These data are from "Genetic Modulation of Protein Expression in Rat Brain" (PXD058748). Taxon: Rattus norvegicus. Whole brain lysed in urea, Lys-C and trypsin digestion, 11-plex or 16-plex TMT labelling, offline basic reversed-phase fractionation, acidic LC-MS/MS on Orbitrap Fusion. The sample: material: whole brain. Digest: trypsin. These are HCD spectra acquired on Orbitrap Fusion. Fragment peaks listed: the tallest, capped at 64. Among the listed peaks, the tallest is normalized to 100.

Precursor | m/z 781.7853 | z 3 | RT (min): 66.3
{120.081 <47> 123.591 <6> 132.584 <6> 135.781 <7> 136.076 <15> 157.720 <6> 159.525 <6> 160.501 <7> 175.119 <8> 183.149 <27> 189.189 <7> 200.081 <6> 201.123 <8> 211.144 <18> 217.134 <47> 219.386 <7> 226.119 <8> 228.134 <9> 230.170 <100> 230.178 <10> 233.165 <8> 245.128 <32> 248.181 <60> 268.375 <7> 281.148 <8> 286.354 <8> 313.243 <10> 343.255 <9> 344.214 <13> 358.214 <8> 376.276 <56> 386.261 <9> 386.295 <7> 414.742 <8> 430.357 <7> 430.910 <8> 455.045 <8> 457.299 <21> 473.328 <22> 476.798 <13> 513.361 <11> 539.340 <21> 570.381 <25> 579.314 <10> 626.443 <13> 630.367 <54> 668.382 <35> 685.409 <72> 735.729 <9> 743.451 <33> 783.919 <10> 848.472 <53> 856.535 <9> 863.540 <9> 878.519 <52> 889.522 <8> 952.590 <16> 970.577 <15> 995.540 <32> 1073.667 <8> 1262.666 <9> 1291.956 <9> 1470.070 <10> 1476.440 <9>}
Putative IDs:
1. (+229.16)-NLIDYFIPFLPLEYK(+229.16)	99%
PTMs: a TMT 6/10/11-plex tag on the N-terminus and a TMT 6/10/11-plex tag on K15; Elemental formula: C111[13C]8H177N19[15N]2O27; Precursor error: +0.4 ppm; Cleavages seen: 10 of 14; Protein match: Torsin (Tor1b, A6JU10); Residues: 268-282; Taxon: Rattus norvegicus; Precursor neutral mass: 2342.334 Da
Fragment annotation:
| m/z | ion |
|---|---|
| 376.276 | y1 |
| 539.340 | y2 |
| 668.382 | y3 |
| 878.519 | y5 |
| 344.214 | b1 |
| 457.299 | b2 |
| 570.381 | b3 |
| 685.409 | b4 |
| 848.472 | b5 |
| 995.540 | b6 |
| 358.214 | internal FIP |
| 120.081 | imm. F |
| 136.076 | imm. Y |
| 230.170 | intact tag |